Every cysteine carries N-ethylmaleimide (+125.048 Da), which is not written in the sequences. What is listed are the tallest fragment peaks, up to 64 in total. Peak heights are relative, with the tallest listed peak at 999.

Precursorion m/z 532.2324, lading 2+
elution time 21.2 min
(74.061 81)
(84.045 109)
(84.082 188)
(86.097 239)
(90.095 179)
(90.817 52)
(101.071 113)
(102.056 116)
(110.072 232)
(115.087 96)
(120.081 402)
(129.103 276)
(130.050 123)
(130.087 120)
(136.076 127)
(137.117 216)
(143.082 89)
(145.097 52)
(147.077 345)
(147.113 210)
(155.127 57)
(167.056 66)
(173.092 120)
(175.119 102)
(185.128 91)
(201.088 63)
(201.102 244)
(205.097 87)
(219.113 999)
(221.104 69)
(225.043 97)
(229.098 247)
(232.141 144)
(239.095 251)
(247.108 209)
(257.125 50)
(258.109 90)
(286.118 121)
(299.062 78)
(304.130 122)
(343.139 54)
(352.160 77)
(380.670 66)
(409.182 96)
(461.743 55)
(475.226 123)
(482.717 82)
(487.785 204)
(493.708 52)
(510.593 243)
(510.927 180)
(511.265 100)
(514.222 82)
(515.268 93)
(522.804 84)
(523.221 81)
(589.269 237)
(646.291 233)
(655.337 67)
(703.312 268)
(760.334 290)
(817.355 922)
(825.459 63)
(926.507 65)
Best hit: (+42.01)-GFGGGGGGGGEGR
Confidence: 75%
Precursor neutral mass: 1062.450 Da
Explained peaks: 84.045 -> E-H2O immonium; 102.056 -> E immonium; 120.081 -> F immonium; 175.119 -> y1; 205.097 -> int. FG; 219.113 -> a2; 229.098 -> b2-H2O; 232.141 -> y2; 247.108 -> b2; 286.118 -> b3-H2O; 304.130 -> b3; 343.139 -> b4-H2O; 352.160 -> y9 2+; 380.670 -> y10 2+; 409.182 -> y11 2+; 475.226 -> y5; 482.717 -> y12 2+; 523.221 -> p-H2O 2+; 589.269 -> y7; 646.291 -> y8; 703.312 -> y9; 760.334 -> y10; 817.355 -> y11

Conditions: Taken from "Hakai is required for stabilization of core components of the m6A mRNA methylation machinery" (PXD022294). Taxonomy: Drosophila melanogaster. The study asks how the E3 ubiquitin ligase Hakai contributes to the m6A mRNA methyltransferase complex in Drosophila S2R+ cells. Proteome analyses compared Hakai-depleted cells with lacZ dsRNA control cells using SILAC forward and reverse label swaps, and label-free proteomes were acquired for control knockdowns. Conditions of this sample: strain: S2R+; material: cells; silac mix: Hakai knockdown (heavy) vs lacZ control knockdown (light), forward. Proteins were subjected to digestion with trypsin. Precursors were fragmented using HCD; instrument: Q Exactive Plus.